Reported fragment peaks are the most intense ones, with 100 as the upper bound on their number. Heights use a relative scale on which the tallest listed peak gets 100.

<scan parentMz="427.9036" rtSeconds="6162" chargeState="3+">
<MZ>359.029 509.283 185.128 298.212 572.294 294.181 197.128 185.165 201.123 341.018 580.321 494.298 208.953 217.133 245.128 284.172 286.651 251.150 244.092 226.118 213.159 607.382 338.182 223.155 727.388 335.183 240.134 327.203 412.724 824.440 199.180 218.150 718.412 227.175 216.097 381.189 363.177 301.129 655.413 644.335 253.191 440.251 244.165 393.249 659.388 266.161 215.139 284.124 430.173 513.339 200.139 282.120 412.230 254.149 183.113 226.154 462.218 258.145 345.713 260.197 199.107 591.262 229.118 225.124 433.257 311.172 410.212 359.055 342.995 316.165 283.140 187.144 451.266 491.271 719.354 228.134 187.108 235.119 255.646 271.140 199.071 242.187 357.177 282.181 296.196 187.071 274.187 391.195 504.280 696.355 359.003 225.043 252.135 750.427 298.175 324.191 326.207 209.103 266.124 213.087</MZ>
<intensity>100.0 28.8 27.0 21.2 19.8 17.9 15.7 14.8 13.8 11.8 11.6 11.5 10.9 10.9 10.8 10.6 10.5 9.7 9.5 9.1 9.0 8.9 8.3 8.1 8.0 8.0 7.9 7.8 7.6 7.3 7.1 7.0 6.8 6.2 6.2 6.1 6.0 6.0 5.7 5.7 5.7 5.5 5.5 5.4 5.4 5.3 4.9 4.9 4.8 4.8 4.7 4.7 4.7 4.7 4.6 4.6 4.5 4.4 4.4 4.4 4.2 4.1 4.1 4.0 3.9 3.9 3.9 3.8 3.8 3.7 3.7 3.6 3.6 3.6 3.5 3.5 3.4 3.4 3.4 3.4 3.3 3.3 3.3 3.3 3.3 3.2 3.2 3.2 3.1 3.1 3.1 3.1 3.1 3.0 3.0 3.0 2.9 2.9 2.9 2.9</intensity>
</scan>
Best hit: GTVSLPFAPGAHK, probability 90%
Modifications: none
Molecular formula: C59H92N16O16
Mass error: +1.0 ppm
Intensity explained: 15%
Bond coverage: 7 of 12
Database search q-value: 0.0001
Source protein: site-specific DNA-methyltransferase (adenine-specific) (CT1729, Q8KBQ5)
Location: 1089-1101
Residues whose order the peaks leave open: G1-V3, S4-L5, G10-A11, H12-K13
Marked peaks:
m/z 240.134: b3-H2O
m/z 258.145: b3
m/z 266.161: y2-H2O
m/z 284.172: y2
m/z 338.182: y3-NH3
m/z 412.230: y4
m/z 412.724: y8²⁺
m/z 440.251: b5-H2O
m/z 509.283: y5
m/z 580.321: y6
m/z 727.388: y7
m/z 824.440: y8

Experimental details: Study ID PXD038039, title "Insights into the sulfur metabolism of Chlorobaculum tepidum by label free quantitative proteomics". Biological source: Chlorobaculum tepidum TLS. Sample details: material: whole cell lysate; time: 20 hours post incubation. Peptides were produced with trypsin as the protease. Dissociation method: HCD.